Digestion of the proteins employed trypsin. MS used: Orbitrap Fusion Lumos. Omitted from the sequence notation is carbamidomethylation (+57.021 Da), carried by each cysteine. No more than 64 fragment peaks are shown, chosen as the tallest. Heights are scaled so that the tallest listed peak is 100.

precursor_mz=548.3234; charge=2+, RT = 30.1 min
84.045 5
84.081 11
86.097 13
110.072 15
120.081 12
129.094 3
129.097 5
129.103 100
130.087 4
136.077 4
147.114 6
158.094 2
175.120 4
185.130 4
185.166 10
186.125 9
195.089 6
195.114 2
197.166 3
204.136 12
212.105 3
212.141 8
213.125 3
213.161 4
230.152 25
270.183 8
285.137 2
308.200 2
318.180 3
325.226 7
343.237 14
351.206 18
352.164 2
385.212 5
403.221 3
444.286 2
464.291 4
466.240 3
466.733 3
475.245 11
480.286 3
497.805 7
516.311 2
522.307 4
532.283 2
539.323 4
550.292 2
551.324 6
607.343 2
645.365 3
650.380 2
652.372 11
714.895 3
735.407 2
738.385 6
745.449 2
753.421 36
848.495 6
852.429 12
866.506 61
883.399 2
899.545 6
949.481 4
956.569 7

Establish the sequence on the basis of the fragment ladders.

Precursor m/z = 548.3234, charge = 2+, neutral mass = 1094.632 Da.

y ions: C-terminus first, starting mass water plus a proton (19.018):
y1 147.114: +128.096 = K
y2 204.136: +57.022 = G
y3 351.206: +147.070 = F
y4 464.291: +113.085 = L/I
y5 551.324: +87.033 = S
y6 652.372: +101.048 = T
y7 753.421: +101.049 = T
y8 866.506: +113.085 = L/I
Interval from the last y ion to the full peptide (MH+): 229.13 = a gap, perhaps K + T

For the b series, read from the N-terminus and start from a proton (1.007):
b2 230.152: +229.145 = a gap, perhaps K + T
b3 343.237: +113.085 = L/I
b4 444.286: +101.049 = T
b 745.449: +301.163 = a stretch that the mass alone does not identify
MH+ - H2O - last b ion: 332.18 = a stretch that the mass alone does not identify

Sequence with mass gaps: {229.145}LTTSLFGK. L is written for L/I.

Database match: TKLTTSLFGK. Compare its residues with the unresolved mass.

229.145 = TK (calculated 229.143)
Calculated mass 1094.634 Da; observed 1094.632 Da.

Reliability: 99%
What each peak is: imm. K-NH3 84.081, imm. L/I 86.097, imm. F 120.081, y1-H2O 129.103, y1-NH3 130.087, y1 147.114, y2-H2O 186.125, y2 204.136, b2-H2O 212.141, b2-NH3 213.125, b2 230.152, y6-NH3^2 318.180, b3-H2O 325.226, b3 343.237, y3 351.206, internal LTTS 403.221, b4 444.286, y4 464.291, y9^2 497.805, prec-H2O^2 539.323, y5 551.324, y6 652.372, y7-H2O 735.407, b7 745.449, y7 753.421, y8-H2O 848.495, y8 866.506
Probably mixed in: FPNSEYIAR, 2+, precursor 548.77. Ions: y1 175.120, y4 522.307, y6 738.385, y7 852.429, y8 949.481